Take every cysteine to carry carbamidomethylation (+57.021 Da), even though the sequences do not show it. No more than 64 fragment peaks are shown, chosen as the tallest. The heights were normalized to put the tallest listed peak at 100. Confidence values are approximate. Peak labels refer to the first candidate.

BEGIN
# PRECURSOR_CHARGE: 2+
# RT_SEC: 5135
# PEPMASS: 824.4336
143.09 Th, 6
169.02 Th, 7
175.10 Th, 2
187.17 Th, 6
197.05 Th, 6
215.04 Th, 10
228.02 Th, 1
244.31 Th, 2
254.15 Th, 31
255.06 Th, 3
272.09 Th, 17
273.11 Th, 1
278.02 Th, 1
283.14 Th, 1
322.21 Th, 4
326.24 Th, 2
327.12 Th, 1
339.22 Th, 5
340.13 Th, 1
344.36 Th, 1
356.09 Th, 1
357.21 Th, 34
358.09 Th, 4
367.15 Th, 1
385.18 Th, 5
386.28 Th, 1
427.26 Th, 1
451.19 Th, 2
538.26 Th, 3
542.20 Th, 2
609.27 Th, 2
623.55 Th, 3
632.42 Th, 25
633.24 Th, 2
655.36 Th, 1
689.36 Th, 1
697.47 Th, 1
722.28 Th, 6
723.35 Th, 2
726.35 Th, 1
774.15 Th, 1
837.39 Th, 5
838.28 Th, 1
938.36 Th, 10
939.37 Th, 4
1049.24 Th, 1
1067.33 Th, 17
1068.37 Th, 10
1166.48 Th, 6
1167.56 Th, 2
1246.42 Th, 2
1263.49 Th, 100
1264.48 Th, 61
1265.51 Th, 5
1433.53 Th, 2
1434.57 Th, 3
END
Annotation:
ion	m/z
y2	322.21
y3	451.19
y4	538.26
y6	722.28
y7	837.39
y8	938.36
y9	1067.33
y10	1166.48
y11	1263.49
y11 2+	632.42
b2	215.04
b3	272.09
b4	385.18
y11-NH3	1246.42
b2-H2O	197.05
b3-H2O	254.15
b4-H2O	367.15
a2	187.17
a4	357.21
b4 13C	386.28
y6 13C	723.35
y7 13C	838.28
y8 13C	939.37
y9 13C	1068.37
y10 13C	1167.56
y11 13C	1264.48
Possible peptides:
  LTGIPVETDLASEFR, near certain
Mods: none; Error: +0.7 ppm; Matched intensity: 85%; Bonds covered: 11 of 14; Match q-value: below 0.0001; Organism: Filifactor alocis; Measured neutral mass: 1646.853 Da; Order not shown by the fragments: L1-T2, L10-A11, F14-R15

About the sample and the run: Species of origin: Filifactor alocis. Sample conditions: material: cells; medium: fastidious anaerobe agar; time: 3 days; extract: tryptic digest (PreOmics iST). The digestion used trypsin. MS instrument: Orbitrap Fusion | fragmentation: HCD. Low-resolution MS/MS; allow 0.5 m/z on fragment masses.